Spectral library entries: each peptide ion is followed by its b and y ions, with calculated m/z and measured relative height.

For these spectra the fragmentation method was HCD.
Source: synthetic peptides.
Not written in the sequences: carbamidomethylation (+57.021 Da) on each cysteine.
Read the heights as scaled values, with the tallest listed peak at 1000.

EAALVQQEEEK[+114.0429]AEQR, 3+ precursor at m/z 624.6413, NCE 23
201.09	70 [b2]
272.12	80 [b3]
303.18	30 [y2]
373.20	40 [y5²⁺]
385.21	40 [b4]
432.22	60 [y3]
502.24	30 [y7²⁺]
503.26	100 [y4]
566.77	50 [y8²⁺]
630.79	120 [y9²⁺]
694.82	570 [y10²⁺]
744.36	1000 [y11²⁺]
800.90	200 [y12²⁺]
836.42	310 [y13²⁺]
874.44	30 [y6]
1003.48	50 [y7]
1132.52	40 [y8]
1260.58	30 [y9]

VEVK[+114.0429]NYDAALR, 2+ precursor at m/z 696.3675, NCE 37
175.12	270 [y1]
229.12	580 [b2]
288.20	80 [y2]
328.19	20 [b3]
359.24	90 [y3]
430.28	590 [y4]
532.78	60 [y8²⁺]
545.30	290 [y5]
570.32	20 [b4]
582.31	30 [y9²⁺]
609.31	10 [b10²⁺]
708.37	420 [y6]
822.41	1000 [y7]
1064.55	420 [y8]
1163.62	230 [y9]
1292.66	20 [y10]

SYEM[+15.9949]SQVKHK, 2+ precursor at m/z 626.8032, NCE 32
147.11	650 [y1]
251.10	1000 [b2]
284.17	980 [y2]
380.15	400 [b3]
412.27	270 [y3]
437.23	190 [y7²⁺]
501.76	470 [y8²⁺]
511.34	230 [y4]
583.29	290 [y9²⁺]
726.43	630 [y6]
841.34	200 [b7]
873.46	280 [y7]
1002.50	720 [y8]

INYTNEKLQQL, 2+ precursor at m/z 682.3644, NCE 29
132.10	50 [y1]
228.13	1000 [b2]
260.16	270 [y2]
388.22	40 [y3]
391.20	180 [b3]
492.25	60 [b4]
501.30	30 [y4]
552.79	50 [b9²⁺]
568.80	30 [y9²⁺]
606.29	20 [b5]
616.82	120 [b10²⁺]
625.82	50 [y10²⁺]
629.40	170 [y5]
735.33	60 [b6]
758.44	130 [y6]
863.43	50 [b7]
872.48	330 [y7]
973.53	490 [y8]
976.51	130 [b8]
1104.57	250 [b9]
1136.59	490 [y9]
1232.63	20 [b10]
1250.64	140 [y10]

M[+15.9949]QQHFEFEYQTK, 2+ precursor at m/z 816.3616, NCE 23
147.11	350 [y1]
248.16	1000 [y2]
276.10	600 [b2]
376.22	330 [y3]
404.16	500 [b3]
539.28	900 [y4]
541.22	590 [b4]
547.22	130 [b8²⁺]
614.79	110 [y9²⁺]
628.76	210 [b9²⁺]
668.33	210 [y5]
678.81	400 [y10²⁺]
688.29	310 [b5]
692.78	290 [b10²⁺]
743.31	520 [b11²⁺]
815.39	550 [y6]
944.44	640 [y7]
964.40	290 [b7]
1091.50	870 [y8]
1093.44	910 [b8]
1228.56	920 [y9]
1256.50	440 [b9]
1356.62	270 [y10]
1384.56	630 [b10]
1485.61	260 [b11]